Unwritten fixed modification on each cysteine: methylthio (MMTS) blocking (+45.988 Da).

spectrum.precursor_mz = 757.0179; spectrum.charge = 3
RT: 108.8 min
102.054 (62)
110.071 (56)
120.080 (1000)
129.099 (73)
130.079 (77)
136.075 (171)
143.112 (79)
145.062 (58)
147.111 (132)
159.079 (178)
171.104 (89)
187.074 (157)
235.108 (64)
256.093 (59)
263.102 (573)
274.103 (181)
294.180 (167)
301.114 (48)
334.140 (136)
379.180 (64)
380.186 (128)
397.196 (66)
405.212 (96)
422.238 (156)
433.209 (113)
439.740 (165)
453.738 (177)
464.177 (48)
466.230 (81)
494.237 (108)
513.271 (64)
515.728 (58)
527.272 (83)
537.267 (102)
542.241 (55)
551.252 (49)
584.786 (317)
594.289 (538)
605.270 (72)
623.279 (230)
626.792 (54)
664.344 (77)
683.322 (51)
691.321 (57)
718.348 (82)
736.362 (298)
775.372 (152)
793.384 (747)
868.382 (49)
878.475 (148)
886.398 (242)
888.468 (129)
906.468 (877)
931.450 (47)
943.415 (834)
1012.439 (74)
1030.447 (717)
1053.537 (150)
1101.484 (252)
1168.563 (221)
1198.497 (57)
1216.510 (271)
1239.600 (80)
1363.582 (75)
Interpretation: EIHNELGLFDASGEYGDQFK (prob. 99%)
Modified residues: none; Formula: C101H145N25O35; Calculated monoisotopic mass: 2268.0335 Da; Error: -0.7 ppm; Intensity explained: 87%; Cleavages seen: 16 of 19; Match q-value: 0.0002; Organism: Heligmosomoides polygyrus
Peak annotations:
mz,ion
120.080,imm. F
906.468,b(8)+
943.415,y(8)+
793.384,b(7)+
1030.447,y(9)+
263.102,internal FD
594.289,y(5)+
584.786,b(10)++
736.362,b(6)+
1216.510,y(11)+
1101.484,y(10)+
886.398,y(7)+
623.279,b(5)+
1168.563,b(10)+
274.103,internal DAS
453.738,b(8)++
136.075,imm. Y
294.180,y(2)+
422.238,y(3)+
775.372,b(7)-H2O+
1053.537,b(9)+
878.475,a(8)+
334.140,internal FDA
147.111,y(1)+
433.209,internal GLFD
494.237,b(4)+
537.267,y(4)+
405.212,y(3)-NH3+
527.272,b(9)++
718.348,b(6)-H2O+
1239.600,b(11)+
1363.582,y(12)+
1012.439,y(9)-H2O+
605.270,b(5)-H2O+
397.196,b(7)++
235.108,internal FD-CO
379.180,y(6)++
102.054,a(1)+
256.093,internal DAS-H2O
515.728,y(9)++
145.062,internal SG
1198.497,y(11)-H2O+
110.071,imm. H
542.241,y(10)-H2O++
683.322,b(13)-H2O++
868.382,y(7)-H2O+
464.177,internal YGDQ
301.114,internal GDQ

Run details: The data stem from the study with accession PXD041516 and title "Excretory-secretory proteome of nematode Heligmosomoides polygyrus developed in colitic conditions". Taxonomy: Heligmosomoides polygyrus bakeri. Sample conditions: material: excretory-secretory products; time: L4 stage (6 days post infection). The peptides come from proteins digested with trypsin. What were the spectra measured on? LTQ Orbitrap Elite.